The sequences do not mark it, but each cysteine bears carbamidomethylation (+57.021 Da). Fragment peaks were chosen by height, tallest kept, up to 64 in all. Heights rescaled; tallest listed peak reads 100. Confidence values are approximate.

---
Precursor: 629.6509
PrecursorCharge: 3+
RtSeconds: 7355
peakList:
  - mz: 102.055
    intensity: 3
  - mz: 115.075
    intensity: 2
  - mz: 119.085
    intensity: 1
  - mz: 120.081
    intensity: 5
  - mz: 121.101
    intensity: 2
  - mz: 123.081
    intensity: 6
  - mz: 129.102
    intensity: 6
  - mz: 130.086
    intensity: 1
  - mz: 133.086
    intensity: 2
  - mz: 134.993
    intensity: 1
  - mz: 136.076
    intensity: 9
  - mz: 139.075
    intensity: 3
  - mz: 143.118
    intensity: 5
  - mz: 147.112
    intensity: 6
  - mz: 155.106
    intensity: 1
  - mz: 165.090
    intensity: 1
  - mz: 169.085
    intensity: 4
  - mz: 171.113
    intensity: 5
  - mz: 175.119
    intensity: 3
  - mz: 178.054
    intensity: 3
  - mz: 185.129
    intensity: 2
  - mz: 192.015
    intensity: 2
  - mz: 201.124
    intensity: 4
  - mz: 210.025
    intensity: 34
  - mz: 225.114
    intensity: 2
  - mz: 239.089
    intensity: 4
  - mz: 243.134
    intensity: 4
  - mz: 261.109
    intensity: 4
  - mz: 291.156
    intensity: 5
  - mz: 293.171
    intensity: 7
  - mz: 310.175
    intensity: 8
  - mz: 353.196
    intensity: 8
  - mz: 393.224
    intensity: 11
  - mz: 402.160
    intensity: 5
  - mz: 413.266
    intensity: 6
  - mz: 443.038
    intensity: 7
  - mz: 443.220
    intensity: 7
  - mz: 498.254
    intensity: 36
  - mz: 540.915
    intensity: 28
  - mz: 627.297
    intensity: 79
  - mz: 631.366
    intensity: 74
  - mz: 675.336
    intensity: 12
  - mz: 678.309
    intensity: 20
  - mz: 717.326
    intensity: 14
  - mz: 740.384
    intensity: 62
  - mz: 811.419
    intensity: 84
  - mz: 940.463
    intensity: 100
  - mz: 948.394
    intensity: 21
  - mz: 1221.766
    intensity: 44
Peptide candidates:
#1 LSQGEYVAVEALESTYK: 0.99
Modified residues: none | Elemental formula: C84H131N19O30 | Theoretical neutral mass: 1885.9309 Da | Precursor mass error: -0.0 ppm | Species: Chlamydomonas reinhardtii | Stretches of unproven order: L1-S2, Q3-Y6, V7-V9, S14-T15
Annotated peaks: 940.46 y(8) | 811.42 y(7) | 627.30 y(5) | 740.38 y(6) | 498.25 y(4) | 678.31 b(6) | 136.08 Y immonium | 310.18 y(2) | 147.11 y(1) | 129.10 y(1)-H2O | 402.16 int. SQGE | 143.12 int. VA-CO | 171.11 int. VA | 243.13 int. LE | 201.12 b(2) | 102.06 E immonium | 185.13 int. AL | 130.09 y(1)-NH3

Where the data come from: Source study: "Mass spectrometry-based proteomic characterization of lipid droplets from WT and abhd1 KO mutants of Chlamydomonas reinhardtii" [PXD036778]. Source species: Chlamydomonas reinhardtii. Experimental condition: material: isolated lipid droplets; treatment: nitrogen starvation; genotype: wild type. Cleavage enzyme: trypsin. Note that the instrument was Q Exactive HF.